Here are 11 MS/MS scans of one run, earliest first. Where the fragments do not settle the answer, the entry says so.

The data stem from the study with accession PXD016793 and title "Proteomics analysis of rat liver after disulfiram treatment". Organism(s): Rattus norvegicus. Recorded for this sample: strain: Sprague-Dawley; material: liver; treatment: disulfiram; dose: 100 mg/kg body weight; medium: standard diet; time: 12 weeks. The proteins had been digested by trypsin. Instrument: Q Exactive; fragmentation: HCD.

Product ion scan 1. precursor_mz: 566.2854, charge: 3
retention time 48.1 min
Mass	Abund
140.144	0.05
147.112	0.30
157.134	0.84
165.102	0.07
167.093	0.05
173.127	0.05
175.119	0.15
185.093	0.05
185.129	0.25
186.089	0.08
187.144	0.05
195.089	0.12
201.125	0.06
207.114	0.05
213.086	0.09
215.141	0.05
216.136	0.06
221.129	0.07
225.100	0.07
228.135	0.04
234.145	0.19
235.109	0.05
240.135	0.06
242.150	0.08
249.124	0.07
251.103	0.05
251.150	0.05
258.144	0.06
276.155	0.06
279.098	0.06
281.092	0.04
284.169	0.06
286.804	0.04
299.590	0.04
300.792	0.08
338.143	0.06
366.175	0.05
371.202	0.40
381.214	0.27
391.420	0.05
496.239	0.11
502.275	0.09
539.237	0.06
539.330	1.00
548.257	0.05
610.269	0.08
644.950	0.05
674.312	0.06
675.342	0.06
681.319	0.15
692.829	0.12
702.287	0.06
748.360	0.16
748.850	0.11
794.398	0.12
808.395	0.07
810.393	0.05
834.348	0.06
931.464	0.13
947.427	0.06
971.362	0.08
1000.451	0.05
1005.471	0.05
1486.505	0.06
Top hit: AIQGATSHHLGQN[Deamidated]FSK
Est. probability: 98%
Alternatives: none
PTMs: deamidation on N13 | Bond coverage: 9 of 15 | Protein's organism: Rattus norvegicus
Peak assignments: y_1+ (147.112); a_2+ (157.134); b_2+ (185.129); y_2-H2O+ (216.136); y_2+ (234.145); y_3+ (381.214); y_4+ (496.239); y_6+ (681.319); y_13++ (692.829); b_8-H2O+ (748.360); y_7+ (794.398); y_8+ (931.464)

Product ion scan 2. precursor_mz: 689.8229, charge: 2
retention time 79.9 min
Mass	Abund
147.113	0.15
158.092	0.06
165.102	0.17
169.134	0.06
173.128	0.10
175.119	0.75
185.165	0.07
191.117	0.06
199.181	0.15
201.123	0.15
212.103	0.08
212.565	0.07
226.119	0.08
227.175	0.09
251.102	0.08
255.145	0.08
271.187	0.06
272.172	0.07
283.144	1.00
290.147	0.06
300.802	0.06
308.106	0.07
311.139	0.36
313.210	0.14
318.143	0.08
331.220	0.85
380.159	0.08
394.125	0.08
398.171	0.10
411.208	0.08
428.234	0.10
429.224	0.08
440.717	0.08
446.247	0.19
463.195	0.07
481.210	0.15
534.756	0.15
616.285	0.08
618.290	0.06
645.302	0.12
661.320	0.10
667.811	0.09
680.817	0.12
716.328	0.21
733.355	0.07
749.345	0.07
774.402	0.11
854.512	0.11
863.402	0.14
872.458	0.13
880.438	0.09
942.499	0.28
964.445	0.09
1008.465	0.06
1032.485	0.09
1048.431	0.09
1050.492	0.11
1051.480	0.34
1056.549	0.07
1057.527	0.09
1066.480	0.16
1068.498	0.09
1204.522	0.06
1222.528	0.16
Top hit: FYSTFATDDRR
Est. probability: 99%
Alternatives: none
PTMs: none | Bond coverage: 8 of 10 | Protein's organism: Rattus norvegicus | Cleavage: one end was not made by the enzyme
Peak assignments: y_1-NH3+ (158.092); y_1+ (175.119); int. YS (251.102); a_2+ (283.144); b_2+ (311.139); y_2-H2O+ (313.210); y_2+ (331.220); b_3-H2O+ (380.159); b_3+ (398.171); y_3-H2O+ (428.234); y_3-NH3+ (429.224); y_7++ (440.717); y_3+ (446.247); b_4-H2O+ (481.210); y_9++ (534.756); y_10++ (616.285); y_5-NH3+ (645.302); precursor-H2O++ (680.817); y_6-NH3+ (716.328); y_6+ (733.355); y_7-NH3+ (863.402); y_8-NH3+ (964.445); b_9+ (1048.431); y_9-H2O+ (1050.492); y_9-NH3+ (1051.480); y_9+ (1068.498); b_10+ (1204.522)

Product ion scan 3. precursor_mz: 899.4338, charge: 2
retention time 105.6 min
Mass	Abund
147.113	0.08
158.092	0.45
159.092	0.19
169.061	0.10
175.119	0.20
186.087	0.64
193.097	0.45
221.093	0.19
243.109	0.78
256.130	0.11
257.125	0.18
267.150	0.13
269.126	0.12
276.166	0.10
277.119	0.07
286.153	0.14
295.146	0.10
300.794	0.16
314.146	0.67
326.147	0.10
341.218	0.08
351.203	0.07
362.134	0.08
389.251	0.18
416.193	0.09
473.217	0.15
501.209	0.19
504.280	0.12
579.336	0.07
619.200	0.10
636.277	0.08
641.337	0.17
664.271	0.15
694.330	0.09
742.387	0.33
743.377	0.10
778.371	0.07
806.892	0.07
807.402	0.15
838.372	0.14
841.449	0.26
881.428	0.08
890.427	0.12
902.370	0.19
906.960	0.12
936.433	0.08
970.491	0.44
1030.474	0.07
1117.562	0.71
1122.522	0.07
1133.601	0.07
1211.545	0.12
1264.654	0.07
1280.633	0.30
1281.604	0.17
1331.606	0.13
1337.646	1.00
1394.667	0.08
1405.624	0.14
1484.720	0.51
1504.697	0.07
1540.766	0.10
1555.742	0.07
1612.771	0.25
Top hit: [Carbamidomethyl]-GAGAFGYFEVTHDITR
Est. probability: 70%
Alternatives: something unlisted 30%
Peak assignments: a_2+ (158.092); y_1+ (175.119); b_2+ (186.087); int. GY-CO (193.097); int. GY (221.093); b_3+ (243.109); y_2+ (276.166); int. FE (277.119); a_4+ (286.153); b_4+ (314.146); y_3+ (389.251); y_4+ (504.280); y_5+ (641.337); y_6+ (742.387); y_13++ (778.371); y_14++ (806.892); y_7+ (841.449); precursor-H2O++ (890.427); y_8+ (970.491); y_9+ (1117.562); y_10+ (1280.633); y_11+ (1337.646); y_12+ (1484.720); b_14-H2O+ (1504.697); y_13+ (1555.742); y_14+ (1612.771)

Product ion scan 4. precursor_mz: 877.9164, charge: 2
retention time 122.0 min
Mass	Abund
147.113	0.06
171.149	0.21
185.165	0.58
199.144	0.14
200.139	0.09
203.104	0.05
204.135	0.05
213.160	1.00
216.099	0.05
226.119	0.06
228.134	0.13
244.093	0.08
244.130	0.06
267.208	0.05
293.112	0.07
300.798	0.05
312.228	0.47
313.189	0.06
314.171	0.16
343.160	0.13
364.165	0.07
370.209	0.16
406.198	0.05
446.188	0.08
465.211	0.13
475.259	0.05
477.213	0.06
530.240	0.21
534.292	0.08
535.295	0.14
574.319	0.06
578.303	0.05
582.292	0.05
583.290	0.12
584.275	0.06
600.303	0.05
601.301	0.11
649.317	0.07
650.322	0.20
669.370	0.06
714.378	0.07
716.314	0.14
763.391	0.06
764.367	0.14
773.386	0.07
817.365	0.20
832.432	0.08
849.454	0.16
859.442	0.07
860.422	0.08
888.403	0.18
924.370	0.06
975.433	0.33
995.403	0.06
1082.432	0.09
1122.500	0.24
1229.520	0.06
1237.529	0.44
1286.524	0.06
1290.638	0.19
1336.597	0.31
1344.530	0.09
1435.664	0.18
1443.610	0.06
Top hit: LVVVDFSATWC[Carbamidomethyl]GP[Oxidation]C[Carbamidomethyl]K
Est. probability: 70%
Alternatives: LVVVDFSATW[Oxidation]C[Carbamidomethyl]GPC[Carbamidomethyl]K 5%; something unlisted 25%
Same sequence; the site is what is uncertain.
Peak assignments, taking the likeliest candidate: y_1+ (147.113); a_2+ (185.165); b_2+ (213.160); b_3+ (312.228); int. VVD (314.171); y_4+ (477.213); y_7+ (924.370); y_8+ (995.403); y_9+ (1082.432); y_10+ (1229.520); y_11+ (1344.530); y_12+ (1443.610)

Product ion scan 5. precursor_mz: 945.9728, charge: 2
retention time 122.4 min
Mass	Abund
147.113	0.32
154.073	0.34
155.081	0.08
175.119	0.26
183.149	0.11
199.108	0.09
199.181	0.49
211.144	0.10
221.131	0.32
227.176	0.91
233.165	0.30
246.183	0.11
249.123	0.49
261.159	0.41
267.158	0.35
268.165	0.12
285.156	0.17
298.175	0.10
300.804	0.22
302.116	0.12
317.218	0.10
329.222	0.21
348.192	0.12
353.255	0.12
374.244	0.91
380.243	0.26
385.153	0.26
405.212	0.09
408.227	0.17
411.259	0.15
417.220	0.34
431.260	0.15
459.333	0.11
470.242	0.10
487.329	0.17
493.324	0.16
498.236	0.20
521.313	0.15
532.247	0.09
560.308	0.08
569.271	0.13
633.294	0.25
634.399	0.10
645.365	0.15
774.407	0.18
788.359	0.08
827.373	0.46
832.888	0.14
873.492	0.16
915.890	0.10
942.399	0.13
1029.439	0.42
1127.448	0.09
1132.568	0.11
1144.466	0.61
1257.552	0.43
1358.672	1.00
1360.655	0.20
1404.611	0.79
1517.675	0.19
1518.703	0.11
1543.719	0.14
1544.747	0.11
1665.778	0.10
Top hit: ILFIFIDSDH[Carbamidomethyl]TDNQR
Est. probability: 90%
Alternatives: none
PTMs: carbamidomethylation on H10 | Bond coverage: 12 of 14 | Protein's organism: Rattus norvegicus
Peak assignments: y_1+ (175.119); a_2+ (199.181); b_2+ (227.176); int. LF-CO (233.165); int. LF (261.159); b_3+ (374.244); int. FIF (408.227); y_3+ (417.220); a_4+ (459.333); b_4+ (487.329); int. LFIF (521.313); y_4+ (532.247); y_5+ (633.294); b_5+ (634.399); y_6+ (827.373); y_13++ (832.888); y_7+ (942.399); y_8+ (1029.439); y_9-NH3+ (1127.448); y_9+ (1144.466); y_10+ (1257.552); y_11+ (1404.611); y_12+ (1517.675)

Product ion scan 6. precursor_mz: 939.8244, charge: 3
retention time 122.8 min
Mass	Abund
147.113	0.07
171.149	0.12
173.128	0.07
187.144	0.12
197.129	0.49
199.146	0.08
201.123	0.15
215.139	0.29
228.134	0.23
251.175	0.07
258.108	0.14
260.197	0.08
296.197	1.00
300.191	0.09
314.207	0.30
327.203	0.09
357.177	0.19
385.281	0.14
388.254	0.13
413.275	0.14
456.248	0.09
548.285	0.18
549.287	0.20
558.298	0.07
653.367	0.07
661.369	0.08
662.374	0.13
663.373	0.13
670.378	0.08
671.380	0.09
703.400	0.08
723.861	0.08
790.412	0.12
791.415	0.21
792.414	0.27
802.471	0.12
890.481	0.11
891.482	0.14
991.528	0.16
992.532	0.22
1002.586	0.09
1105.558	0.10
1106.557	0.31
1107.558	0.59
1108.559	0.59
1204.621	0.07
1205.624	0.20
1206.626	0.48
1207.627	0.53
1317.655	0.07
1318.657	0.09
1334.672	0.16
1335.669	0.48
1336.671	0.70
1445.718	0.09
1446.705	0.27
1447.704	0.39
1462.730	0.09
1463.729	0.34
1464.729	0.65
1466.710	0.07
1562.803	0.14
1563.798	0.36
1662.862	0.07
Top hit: GKPILHFM[Oxidation]GTSTFSEYTVVADISVAK with an M+3 precursor
Est. probability: 55%
Alternatives: something unlisted 45%
Peak assignments: y_1+ (147.113); y_2-NH3+ (201.123); y_3-NH3+ (300.191); y_7+ (703.400); y_8+ (802.471); y_10+ (1002.586); b_25++ (1334.672)

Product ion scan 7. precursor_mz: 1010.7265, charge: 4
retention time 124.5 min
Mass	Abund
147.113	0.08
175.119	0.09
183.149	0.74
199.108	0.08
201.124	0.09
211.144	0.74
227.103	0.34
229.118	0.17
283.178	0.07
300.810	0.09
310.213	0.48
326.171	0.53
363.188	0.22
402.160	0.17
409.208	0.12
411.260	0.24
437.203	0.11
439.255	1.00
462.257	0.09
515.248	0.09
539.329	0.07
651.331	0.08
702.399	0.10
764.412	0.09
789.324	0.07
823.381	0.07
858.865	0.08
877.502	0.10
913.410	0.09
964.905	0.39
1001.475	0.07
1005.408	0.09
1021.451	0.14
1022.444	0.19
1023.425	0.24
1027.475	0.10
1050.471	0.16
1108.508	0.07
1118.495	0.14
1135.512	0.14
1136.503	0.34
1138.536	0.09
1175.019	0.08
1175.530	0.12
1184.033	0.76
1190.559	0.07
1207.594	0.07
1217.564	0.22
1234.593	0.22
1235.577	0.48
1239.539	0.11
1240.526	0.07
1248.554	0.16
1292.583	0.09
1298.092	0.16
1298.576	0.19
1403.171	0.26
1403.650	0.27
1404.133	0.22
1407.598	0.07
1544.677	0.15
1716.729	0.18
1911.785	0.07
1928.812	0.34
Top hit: YASIC[Carbamidomethyl]QQN[Deamidated]GLVPIVEPEVLPDGDHDLEHC[Carbamidomethyl]QYVSEK
Est. probability: 60%
Alternatives: YASIC[Carbamidomethyl]QQNGLVPIVEPEVLPDGDHDLEHC[Carbamidomethyl]QYVSEK with an M+1 precursor 30%
Protein's organism: Rattus norvegicus
Peak assignments, taking the likeliest candidate: y_1+ (147.113); int. PI-CO (183.149); int. EP-CO (199.108); int. SI (201.124); int. PI (211.144); int. EP (227.103); int. VE (229.118); int. LVP (310.213); int. VEP (326.171); y_3+ (363.188); int. PIVE (439.255); y_4+ (462.257); y_14++ (858.865); y_7+ (913.410); y_16++ (964.905); b_9-H2O+ (1005.408); y_17++ (1021.451); b_9+ (1023.425); y_8+ (1050.471); a_10+ (1108.508); b_10-H2O+ (1118.495); y_19++ (1135.512); b_10+ (1136.503); y_20-H2O++ (1175.019); y_20-NH3++ (1175.530); y_20++ (1184.033); b_11-H2O+ (1217.564); b_11+ (1235.577); y_21-H2O++ (1239.539); y_21++ (1248.554); y_10+ (1292.583); y_22++ (1298.092); b_34+++ (1298.576); y_24++ (1403.171); y_12+ (1544.677); y_14+ (1716.729); y_16-NH3+ (1911.785); y_16+ (1928.812)

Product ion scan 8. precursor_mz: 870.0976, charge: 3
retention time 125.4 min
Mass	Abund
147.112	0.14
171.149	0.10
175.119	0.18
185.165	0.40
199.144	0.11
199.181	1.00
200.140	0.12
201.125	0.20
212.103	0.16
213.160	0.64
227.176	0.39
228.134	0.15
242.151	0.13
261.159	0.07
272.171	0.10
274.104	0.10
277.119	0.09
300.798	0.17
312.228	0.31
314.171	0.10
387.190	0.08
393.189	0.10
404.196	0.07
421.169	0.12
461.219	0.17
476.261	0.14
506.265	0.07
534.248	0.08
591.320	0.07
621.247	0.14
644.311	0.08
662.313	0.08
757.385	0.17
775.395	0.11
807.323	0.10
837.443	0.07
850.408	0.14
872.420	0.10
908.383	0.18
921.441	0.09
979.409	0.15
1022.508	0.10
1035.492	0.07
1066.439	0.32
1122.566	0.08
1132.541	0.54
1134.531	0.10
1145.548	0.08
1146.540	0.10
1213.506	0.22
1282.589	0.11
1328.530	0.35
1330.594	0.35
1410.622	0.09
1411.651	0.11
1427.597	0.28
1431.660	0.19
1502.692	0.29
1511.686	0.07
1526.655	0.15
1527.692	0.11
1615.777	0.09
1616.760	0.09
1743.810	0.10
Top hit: LISGEFIGALAMSE[Carbamidomethyl]PNAGSDVVSMR
Est. probability: 10%
Alternatives: LISGE[Carbamidomethyl]FIGALAMSEPNAGSDVVSMR 10%; LISGEFIGALAM[Carbamidomethyl]SEPNAGSDVVSMR 5%; something unlisted 75%
Same sequence; the site is what is uncertain.
Peak assignments, taking the likeliest candidate: y_1+ (175.119); a_2+ (199.181); b_2+ (227.176); int. IGA (242.151); int. SGE (274.104); int. DVV (314.171); int. ISGE (387.190); y_3+ (393.189); int. SGEF (421.169); y_9++ (461.219); y_5+ (591.320); y_8+ (850.408); y_9+ (921.441); y_10+ (1035.492); y_11+ (1132.541)

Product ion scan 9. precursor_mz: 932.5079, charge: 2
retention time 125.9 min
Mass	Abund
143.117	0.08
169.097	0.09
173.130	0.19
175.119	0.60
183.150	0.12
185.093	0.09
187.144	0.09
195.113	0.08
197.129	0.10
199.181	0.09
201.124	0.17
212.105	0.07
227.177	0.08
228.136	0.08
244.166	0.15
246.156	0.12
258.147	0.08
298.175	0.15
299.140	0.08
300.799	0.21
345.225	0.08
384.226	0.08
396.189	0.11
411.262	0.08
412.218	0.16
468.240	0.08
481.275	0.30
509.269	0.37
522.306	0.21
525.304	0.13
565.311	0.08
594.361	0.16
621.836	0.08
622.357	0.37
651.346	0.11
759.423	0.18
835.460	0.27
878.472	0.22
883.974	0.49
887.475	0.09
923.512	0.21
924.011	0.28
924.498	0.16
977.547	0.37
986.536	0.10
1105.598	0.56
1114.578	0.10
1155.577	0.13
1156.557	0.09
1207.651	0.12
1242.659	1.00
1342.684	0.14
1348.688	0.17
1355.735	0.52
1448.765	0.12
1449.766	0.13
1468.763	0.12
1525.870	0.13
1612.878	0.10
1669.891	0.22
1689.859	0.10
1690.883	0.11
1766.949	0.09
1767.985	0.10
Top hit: PPGSGIIHQVNLEYLAR
Est. probability: 99%
Alternatives: none
PTMs: none | Bond coverage: 14 of 16 | Protein's organism: Rattus norvegicus | Cleavage: one end was not made by the enzyme
Peak assignments: y_1+ (175.119); b_2+ (195.113); int. II-CO (199.181); int. II (227.177); int. QV (228.136); y_2+ (246.156); int. SGI (258.147); b_5+ (396.189); int. PGSGI (412.218); a_6+ (481.275); b_6+ (509.269); y_4+ (522.306); int. PGSGII (525.304); a_7+ (594.361); y_10++ (621.836); b_7+ (622.357); y_5+ (651.346); b_8+ (759.423); y_15++ (835.460); y_7+ (878.472); y_16++ (883.974); b_9+ (887.475); precursor-H2O++ (923.512); precursor-NH3++ (924.011); y_8+ (977.547); b_10+ (986.536); y_9+ (1105.598); y_10+ (1242.659); y_11+ (1355.735); y_13+ (1525.870); y_14+ (1612.878); y_15+ (1669.891); y_16+ (1766.949)

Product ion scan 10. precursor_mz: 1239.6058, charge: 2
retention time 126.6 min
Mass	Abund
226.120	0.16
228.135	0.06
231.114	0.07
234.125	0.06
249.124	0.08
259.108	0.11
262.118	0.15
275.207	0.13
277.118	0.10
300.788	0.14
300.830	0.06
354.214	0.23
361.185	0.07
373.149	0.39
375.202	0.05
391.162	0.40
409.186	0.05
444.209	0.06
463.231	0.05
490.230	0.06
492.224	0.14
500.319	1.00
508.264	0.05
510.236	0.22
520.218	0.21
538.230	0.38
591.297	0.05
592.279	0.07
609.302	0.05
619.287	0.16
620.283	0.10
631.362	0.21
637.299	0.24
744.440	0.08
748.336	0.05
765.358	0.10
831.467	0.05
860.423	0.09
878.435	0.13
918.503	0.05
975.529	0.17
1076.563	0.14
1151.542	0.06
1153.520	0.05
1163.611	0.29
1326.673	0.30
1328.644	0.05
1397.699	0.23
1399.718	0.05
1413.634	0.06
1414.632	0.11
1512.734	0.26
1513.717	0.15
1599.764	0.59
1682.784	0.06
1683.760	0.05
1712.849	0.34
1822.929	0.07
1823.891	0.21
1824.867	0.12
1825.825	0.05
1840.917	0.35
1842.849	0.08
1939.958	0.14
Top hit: EFNFVQLSDAYSTGSSLMPQKK with an M+1 precursor
Est. probability: 99%
Alternatives: none
PTMs: none | Bond coverage: 18 of 21 | Protein's organism: Rattus norvegicus
Peak assignments: int. PQ (226.120); int. VQ (228.135); int. FN-CO (234.125); a_2+ (249.124); b_2-H2O+ (259.108); int. FN (262.118); y_2+ (275.207); b_2+ (277.118); int. PQK (354.214); int. NFV (361.185); b_3-H2O+ (373.149); int. FVQ (375.202); b_3+ (391.162); int. FNF (409.186); int. QLSD (444.209); y_4+ (500.319); a_4+ (510.236); b_4-H2O+ (520.218); b_4+ (538.230); a_5+ (609.302); b_5-H2O+ (619.287); y_5+ (631.362); b_5+ (637.299); y_6+ (744.440); b_6-NH3+ (748.336); b_6+ (765.358); y_7+ (831.467); b_7-H2O+ (860.423); b_7+ (878.435); y_8+ (918.503); y_9+ (975.529); y_10+ (1076.563); b_10+ (1151.542); y_11+ (1163.611); y_12+ (1326.673); y_13+ (1397.699); y_14+ (1512.734); y_15+ (1599.764); y_16+ (1712.849); y_17-NH3+ (1823.891); y_17+ (1840.917); y_18+ (1939.958)

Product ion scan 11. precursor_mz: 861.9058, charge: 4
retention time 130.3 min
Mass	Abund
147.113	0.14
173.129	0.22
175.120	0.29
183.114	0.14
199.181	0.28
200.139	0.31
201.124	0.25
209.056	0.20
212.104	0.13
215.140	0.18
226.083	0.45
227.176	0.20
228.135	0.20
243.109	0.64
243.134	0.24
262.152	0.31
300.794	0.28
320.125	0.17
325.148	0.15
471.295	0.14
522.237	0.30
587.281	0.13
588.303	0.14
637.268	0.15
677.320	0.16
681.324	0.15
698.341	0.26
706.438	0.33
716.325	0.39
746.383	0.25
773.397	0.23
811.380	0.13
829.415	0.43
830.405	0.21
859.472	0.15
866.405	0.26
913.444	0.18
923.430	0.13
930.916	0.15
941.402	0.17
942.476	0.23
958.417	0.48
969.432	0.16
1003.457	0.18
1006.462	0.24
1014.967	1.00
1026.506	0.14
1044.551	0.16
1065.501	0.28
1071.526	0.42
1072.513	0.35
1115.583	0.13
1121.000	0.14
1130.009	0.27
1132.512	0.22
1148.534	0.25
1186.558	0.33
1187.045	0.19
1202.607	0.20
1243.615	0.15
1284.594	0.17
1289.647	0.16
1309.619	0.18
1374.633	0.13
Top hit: NQPGSTLMEILETPATEQQELEHTKDMESR with an M+2 precursor
Est. probability: 98%
Alternatives: none
PTMs: none | Bond coverage: 16 of 29 | Protein's organism: Rattus norvegicus
Peak assignments: y_1+ (175.120); int. IL-CO (199.181); int. TL (215.140); b_2-NH3+ (226.083); int. IL (227.176); b_2+ (243.109); int. EI (243.134); y_2+ (262.152); y_4+ (522.237); y_5+ (637.268); b_7-NH3+ (681.324); b_7+ (698.341); b_8-H2O+ (811.380); y_7+ (866.405); y_15++ (930.916); b_9-NH3+ (941.402); b_9+ (958.417); y_8+ (1003.457); y_17-NH3++ (1006.462); y_17++ (1014.967); y_18++ (1065.501); b_10+ (1071.526); y_19-H2O++ (1121.000); y_19++ (1130.009); y_9+ (1132.512); y_20++ (1186.558); y_11+ (1374.633)